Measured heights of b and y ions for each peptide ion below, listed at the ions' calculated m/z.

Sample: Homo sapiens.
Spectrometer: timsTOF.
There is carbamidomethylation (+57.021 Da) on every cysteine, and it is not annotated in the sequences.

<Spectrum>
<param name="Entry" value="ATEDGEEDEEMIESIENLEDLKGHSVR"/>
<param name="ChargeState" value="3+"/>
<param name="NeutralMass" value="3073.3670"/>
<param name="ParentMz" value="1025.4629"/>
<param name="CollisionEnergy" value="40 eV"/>
<Mz>417.162 474.183 555.300 603.226 683.395 698.863 732.268 798.921 863.442 911.506 919.984 985.504 1114.547 1172.060 1236.421 1236.582 1267.675 1301.103 1387.127</Mz>
<intensity>549 583 633 425 275 766 575 533 999 483 533 641 907 682 275 516 400 658 500</intensity>
<ann>"b4" "b5" "y5" "b6" "y6" "y12 2+" "b7" "y14 2+" "y15 2+" "y8" "y16 2+" "y17 2+" "y19 2+" "y20 2+" "b11" "y21 2+" "y11" "y22 2+" "y24 2+"</ann>
</Spectrum>

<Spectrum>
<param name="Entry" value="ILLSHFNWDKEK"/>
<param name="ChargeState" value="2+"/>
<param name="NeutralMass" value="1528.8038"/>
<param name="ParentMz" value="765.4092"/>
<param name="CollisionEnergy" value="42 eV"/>
<Mz>276.155 404.250 427.292 519.277 564.350 705.357 711.419 819.400 966.468 1011.541 1103.527 1126.568 1190.559 1303.643</Mz>
<intensity>188 466 556 999 428 616 548 646 789 406 376 270 240 315</intensity>
<ann>"y2" "y3" "b4" "y4" "b5" "y5" "b6" "y6" "y7" "b8" "y8" "b9" "y9" "y10"</ann>
</Spectrum>

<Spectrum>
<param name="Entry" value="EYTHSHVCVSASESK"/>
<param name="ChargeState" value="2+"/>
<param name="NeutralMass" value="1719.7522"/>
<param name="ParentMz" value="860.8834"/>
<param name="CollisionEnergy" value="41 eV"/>
<Mz>363.187 394.161 450.219 521.257 531.220 608.289 618.252 707.357 854.379 867.388 1103.515 1190.547 1200.510</Mz>
<intensity>622 464 464 999 430 868 88 789 535 561 508 193 517</intensity>
<ann>"y3" "b3" "y4" "y5" "b4" "y6" "b5" "y7" "b7" "y8" "y10" "y11" "b10"</ann>
</Spectrum>

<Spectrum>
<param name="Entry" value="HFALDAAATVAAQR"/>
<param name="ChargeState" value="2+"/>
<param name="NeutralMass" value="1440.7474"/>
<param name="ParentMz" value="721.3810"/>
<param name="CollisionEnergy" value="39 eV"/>
<Mz>285.135 356.172 374.215 445.252 469.256 544.320 584.283 645.368 655.320 716.405 726.357 787.442 797.394 858.479 973.506 997.510 1086.590 1139.584 1157.627 1304.696</Mz>
<intensity>503 384 66 437 278 205 496 450 344 377 635 457 384 999 569 284 728 490 457 298</intensity>
<ann>"b2" "b3" "y3" "y4" "b4" "y5" "b5" "y6" "b6" "y7" "b7" "y8" "b8" "y9" "y10" "b10" "y11" "b12" "y12" "y13"</ann>
</Spectrum>